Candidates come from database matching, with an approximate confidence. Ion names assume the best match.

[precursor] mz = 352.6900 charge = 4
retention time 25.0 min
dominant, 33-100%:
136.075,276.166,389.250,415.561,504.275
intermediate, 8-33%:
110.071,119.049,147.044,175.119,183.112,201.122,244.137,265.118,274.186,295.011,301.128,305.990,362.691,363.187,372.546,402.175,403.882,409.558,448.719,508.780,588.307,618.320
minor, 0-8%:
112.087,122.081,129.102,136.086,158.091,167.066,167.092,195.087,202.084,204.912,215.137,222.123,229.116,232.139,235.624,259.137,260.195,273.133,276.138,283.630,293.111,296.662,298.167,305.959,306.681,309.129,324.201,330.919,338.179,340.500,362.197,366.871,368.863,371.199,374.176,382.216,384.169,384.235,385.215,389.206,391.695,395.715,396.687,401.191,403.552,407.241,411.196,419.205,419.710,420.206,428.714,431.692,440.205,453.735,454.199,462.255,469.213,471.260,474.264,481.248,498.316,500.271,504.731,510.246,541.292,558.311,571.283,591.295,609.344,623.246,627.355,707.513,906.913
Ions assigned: y1+ (175.119) | y2+ (276.166) | y3+ (389.250) | y4+ (504.275) | y5+ (618.320) | y8++ (508.780) | y9++ (558.311) | y9+++ (372.546) | y10+++ (415.561) | b2+ (293.111) | b6++ (395.715) | b8++ (510.246) | b8+++ (340.500) | y1-NH3+ (158.091) | y2-NH3+ (259.137) | y8-NH3++ (500.271) | a2+ (265.118) | internal EV-CO (201.122) | internal LT (215.137) | internal EV (229.116) | internal EVR (385.215) | internal VRNK (498.316) | immonium R-NH3 (112.087) | immonium Y (136.075)
Leading candidate: YEVRNKNDLTR (confident, 99%)
Modifications: none | Error: +3.0 ppm | Share of listed intensity explained: 45% | Backbone bonds with an ion: 8 of 10 | Protein: Caspase-3 (CASP3, P42574) | Location: 83-93 | Protein's organism: Homo sapiens | Order not shown by the fragments: R4-K6

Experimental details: The sample was prepared from Homo sapiens. Enzymatic digestion was performed using trypsin. The data were collected using HCD fragmentation.